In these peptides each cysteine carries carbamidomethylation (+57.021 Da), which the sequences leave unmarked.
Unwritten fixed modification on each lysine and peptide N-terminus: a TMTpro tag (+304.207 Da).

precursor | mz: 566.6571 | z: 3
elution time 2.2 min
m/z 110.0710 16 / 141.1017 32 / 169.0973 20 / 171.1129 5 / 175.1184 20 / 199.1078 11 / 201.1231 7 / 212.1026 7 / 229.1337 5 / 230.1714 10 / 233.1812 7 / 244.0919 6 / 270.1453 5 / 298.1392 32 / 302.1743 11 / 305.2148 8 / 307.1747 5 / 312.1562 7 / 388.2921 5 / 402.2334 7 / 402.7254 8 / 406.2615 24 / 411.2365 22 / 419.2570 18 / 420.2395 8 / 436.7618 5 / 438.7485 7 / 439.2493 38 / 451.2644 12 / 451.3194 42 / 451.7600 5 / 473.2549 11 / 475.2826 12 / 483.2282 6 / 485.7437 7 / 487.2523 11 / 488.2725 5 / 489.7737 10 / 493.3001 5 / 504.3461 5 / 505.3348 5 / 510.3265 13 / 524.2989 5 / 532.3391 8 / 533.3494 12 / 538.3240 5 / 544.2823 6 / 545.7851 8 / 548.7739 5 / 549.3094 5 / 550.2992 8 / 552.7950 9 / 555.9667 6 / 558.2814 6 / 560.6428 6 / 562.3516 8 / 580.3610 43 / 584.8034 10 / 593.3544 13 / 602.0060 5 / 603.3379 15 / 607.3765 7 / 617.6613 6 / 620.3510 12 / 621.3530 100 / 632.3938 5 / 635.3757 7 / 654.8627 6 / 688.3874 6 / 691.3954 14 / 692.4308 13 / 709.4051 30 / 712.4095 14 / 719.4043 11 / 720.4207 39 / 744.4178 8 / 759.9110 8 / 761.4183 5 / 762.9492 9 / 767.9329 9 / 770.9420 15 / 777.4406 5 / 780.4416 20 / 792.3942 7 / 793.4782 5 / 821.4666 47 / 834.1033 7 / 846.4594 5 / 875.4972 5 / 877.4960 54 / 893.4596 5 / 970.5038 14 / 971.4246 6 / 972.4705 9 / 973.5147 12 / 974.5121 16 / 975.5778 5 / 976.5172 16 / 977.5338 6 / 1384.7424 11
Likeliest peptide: TSQVTPAEEK (0.99)
Elemental formula: C61[13C]14H126N14[15N]4O25
Mass error: +0.1 ppm
Backbone bonds with an ion: 9 of 9
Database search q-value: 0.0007
Source protein: Microtubule-associated protein 1A (MAP1A, P78559)
Protein positions: 2651-2660
Measured neutral mass: 1696.949 Da
Peak labels: 621.3530 b3, 877.4960 y5, 821.4666 b5, 580.3610 y2, 451.3194 y1, 720.4207 b4, 439.2493 y5²⁺, 141.1017 internal PA-CO, 298.1392 internal PAE, 709.4051 y3, 406.2615 b1, 780.4416 y4, 169.0973 internal PA, 603.3379 y8²⁺, 691.3954 y3-H2O, 593.3544 a3, 475.2826 b2-H2O, 199.1078 internal TP, 489.7737 y6²⁺, 562.3516 y2-H2O, 305.2148 cleaved tag, 201.1231 internal VT, 270.1453 internal TPA, 793.4782 a5, 171.1129 internal TP-CO

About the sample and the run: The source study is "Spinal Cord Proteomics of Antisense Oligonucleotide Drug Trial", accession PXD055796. Sample: Homo sapiens. Conditions of this sample: run type: fraction series; material: spinal cord tissue; extract: high-pH reversed-phase peptide fraction; fraction: 62. The proteins had been digested by trypsin. Fragmentation was carried out by HCD, with Orbitrap Astral as the instrument.